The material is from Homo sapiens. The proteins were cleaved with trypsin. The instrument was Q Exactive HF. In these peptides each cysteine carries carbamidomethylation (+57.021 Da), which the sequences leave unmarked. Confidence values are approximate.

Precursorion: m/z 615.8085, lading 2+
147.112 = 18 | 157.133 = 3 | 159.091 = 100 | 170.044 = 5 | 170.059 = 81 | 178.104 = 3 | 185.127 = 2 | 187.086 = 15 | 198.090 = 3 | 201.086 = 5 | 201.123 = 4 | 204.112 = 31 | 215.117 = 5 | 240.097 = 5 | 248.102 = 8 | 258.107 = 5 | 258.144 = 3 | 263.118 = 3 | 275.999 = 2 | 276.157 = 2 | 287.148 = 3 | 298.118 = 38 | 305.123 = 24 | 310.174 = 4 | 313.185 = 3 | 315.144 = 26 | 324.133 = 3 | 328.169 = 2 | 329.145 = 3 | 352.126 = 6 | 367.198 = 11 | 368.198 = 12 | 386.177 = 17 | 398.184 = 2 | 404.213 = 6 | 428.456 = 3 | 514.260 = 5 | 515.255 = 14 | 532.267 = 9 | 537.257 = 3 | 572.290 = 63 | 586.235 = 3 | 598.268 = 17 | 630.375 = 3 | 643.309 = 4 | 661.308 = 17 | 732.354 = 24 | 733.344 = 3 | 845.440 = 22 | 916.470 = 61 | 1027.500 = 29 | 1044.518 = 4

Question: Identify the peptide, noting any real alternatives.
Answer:
- WQALAEQQEK - near certain, 99%

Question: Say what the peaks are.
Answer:
147.112: y1
157.133: int. AL-CO
159.091: W immonium
185.127: int. AL
201.086: int. AE
240.097: int. EQ-H2O
258.107: int. EQ
258.144: y2-H2O
276.157: y2
287.148: a2
298.118: b2-NH3
313.185: int. QAL
315.144: b2
329.145: int. AEQ
386.177: b3
404.213: y3
514.260: y4-H2O
515.255: y4-NH3
532.267: y4
643.309: y5-H2O
661.308: y5
732.354: y6
845.440: y7
916.470: y8
1027.500: y9-NH3
1044.518: y9

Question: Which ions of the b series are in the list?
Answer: b2 and b3.

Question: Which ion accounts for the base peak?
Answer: The peak at m/z 159.091 is W immonium: the immonium ion of tryptophan.